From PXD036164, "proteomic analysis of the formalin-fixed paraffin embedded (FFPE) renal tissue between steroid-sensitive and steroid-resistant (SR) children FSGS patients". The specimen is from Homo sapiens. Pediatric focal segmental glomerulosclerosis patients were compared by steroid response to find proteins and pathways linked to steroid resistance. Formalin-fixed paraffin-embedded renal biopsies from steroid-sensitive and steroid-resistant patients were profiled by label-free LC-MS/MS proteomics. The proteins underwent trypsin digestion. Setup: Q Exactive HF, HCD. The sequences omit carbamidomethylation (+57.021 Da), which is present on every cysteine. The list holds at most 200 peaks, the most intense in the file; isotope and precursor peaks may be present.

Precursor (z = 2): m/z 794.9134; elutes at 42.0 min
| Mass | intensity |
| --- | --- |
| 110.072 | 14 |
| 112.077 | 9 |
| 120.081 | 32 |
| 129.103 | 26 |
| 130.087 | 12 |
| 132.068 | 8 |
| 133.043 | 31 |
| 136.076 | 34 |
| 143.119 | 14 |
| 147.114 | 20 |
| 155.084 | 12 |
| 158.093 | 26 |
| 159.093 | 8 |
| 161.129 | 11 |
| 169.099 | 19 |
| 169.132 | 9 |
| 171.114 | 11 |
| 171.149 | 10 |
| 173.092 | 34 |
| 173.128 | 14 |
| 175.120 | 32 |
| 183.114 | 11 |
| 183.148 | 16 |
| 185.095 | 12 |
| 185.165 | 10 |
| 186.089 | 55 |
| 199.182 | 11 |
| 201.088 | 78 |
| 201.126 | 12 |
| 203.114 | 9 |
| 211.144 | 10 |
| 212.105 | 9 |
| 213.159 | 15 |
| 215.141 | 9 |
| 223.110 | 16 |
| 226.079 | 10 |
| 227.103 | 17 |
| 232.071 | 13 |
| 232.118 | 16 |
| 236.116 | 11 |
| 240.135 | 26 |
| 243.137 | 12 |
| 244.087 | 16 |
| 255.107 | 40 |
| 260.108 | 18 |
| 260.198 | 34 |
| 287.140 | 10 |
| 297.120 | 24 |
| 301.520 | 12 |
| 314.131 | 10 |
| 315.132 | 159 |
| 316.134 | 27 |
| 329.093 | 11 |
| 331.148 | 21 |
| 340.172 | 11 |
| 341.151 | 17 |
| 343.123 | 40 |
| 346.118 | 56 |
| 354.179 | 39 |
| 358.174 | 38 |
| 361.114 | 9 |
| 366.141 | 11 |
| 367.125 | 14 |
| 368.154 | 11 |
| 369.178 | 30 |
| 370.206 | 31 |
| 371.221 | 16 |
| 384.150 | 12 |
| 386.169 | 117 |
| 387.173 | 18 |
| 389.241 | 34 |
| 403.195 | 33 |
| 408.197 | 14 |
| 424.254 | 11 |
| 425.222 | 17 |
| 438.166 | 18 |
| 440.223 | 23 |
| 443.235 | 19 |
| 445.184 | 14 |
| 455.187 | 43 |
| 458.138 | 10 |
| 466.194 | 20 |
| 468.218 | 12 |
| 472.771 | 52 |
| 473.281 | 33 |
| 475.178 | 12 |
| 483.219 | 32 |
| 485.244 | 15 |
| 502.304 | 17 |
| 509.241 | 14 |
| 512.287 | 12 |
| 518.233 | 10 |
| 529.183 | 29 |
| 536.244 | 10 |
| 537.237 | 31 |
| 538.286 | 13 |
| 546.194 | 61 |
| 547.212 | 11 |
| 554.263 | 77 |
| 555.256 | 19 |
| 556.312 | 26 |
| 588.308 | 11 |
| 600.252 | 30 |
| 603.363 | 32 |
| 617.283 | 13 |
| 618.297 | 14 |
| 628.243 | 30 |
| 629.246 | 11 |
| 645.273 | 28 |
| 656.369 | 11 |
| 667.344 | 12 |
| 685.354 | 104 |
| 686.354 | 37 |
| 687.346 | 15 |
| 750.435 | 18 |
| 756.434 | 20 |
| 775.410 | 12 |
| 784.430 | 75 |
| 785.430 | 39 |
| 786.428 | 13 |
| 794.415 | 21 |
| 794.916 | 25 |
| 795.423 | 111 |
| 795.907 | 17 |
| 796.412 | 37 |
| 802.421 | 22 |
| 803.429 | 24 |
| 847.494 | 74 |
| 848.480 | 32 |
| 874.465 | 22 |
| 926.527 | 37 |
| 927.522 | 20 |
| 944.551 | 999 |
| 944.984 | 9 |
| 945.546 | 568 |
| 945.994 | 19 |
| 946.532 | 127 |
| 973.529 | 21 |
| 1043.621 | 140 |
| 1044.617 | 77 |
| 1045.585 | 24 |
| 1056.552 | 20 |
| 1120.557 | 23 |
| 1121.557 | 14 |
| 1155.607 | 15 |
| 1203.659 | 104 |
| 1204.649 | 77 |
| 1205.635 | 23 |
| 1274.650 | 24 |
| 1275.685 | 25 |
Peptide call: AENACVPPFTIE(+14.02)VK
Probability correct: 65%
Other possibilities: AENACVPPFTIEVK(+14.02), probability 5%
Explained peaks, assuming the first:
147.11  y1 +K
389.24  y3 +E(+14.02)V
603.36  y5 +TI
750.44  y6 +F
847.49  y7 +P
424.25  y7++
944.55  y8 +P
472.77  y8++
1043.62  y9 +V
1203.66  y10 +C
201.09  b2 +AE
315.13  b3 +N
386.17  b4 +A
546.19  b5 +C
645.27  b6 +V
129.10  y1-H2O
130.09  y1-NH3
926.53  y8-H2O
297.12  b3-H2O
368.15  b4-H2O
529.18  b5-NH3
628.24  b6-NH3
173.09  a2
287.14  a3
358.17  a4
158.09  int(NA-CO)
186.09  int(NA)
215.14  int(TI)
243.14  int(E(+14.02)V)
260.11  int(CV)
346.12  int(NAC)
556.31  int(PPFTI)
120.08  F immonium
133.04  C(cam) immonium
316.13  b3 isotope
387.17  b4 isotope
629.25  b6-NH3 isotope
927.52  y8-H2O isotope
945.55  y8 isotope
1044.62  y9 isotope